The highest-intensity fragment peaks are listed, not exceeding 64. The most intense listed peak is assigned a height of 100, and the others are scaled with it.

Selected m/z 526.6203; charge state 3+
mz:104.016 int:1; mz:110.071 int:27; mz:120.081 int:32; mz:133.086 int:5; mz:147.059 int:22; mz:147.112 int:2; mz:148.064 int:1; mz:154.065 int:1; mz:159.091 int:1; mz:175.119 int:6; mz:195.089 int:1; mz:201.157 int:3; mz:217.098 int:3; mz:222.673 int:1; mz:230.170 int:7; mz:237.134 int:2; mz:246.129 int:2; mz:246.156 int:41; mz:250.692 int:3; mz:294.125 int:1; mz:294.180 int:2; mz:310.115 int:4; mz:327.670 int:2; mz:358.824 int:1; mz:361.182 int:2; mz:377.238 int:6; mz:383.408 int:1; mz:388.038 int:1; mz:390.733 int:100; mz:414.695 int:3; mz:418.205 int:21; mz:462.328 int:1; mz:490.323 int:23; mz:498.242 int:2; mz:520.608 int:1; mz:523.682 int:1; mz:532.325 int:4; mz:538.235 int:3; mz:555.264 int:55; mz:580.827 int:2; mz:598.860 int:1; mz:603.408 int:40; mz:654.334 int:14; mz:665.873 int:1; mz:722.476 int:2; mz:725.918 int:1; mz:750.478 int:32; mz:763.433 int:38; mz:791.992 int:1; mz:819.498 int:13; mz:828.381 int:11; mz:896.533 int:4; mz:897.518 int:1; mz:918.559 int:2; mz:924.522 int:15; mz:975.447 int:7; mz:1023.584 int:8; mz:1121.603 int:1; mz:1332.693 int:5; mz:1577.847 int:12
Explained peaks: [(175.119, "y1 +R"), (246.156, "y2 +A"), (361.182, "y3 +D"), (418.205, "y4 +G"), (555.264, "y5 +H"), (654.334, "y6 +V"), (327.670, "y6(2+)"), (828.381, "y7 +C(pam)"), (414.695, "y7(2+)"), (975.447, "y8 +F"), (377.238, "b1 +(tmt)-F"), (490.323, "b2 +L"), (603.408, "b3 +L"), (750.478, "b4 +F"), (924.522, "b5 +C(pam)"), (1023.584, "b6 +V"), (580.827, "b7(2+) +H"), (1332.693, "b9 +GD"), (538.235, "y5-NH3"), (462.328, "a2"), (722.476, "a4"), (896.533, "a5"), (1577.847, "prec"), (195.089, "int HG"), (237.134, "int VH"), (310.115, "int HGD"), (110.071, "imm. H"), (120.081, "imm. F"), (230.170, "tag ion")]
Best hit: (tmt)-FLLFC(pam)VHGDAR
Est. probability: 99%
Modifications: a TMT 6/10/11-plex tag on the N-terminus and propionamide on C5; Calculated mass: 1576.8387 Da; Precursor mass error: +0.2 ppm; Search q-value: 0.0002; Precursor neutral mass: 1576.839 Da; Residues the ladder does not order: none

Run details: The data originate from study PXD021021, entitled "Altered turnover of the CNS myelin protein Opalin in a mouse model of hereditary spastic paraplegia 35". Origin (species): Mus musculus. The sample: material: brain myelin; mixed conditions: wild type and FA2H knockout at 6, 13 and 17 months. The sample was digested using trypsin. The mass spectrometer used for acquisition was LTQ Orbitrap Velos. Multiply charged fragments may be listed at their singly charged m/z, since the data were charge-deconvoluted.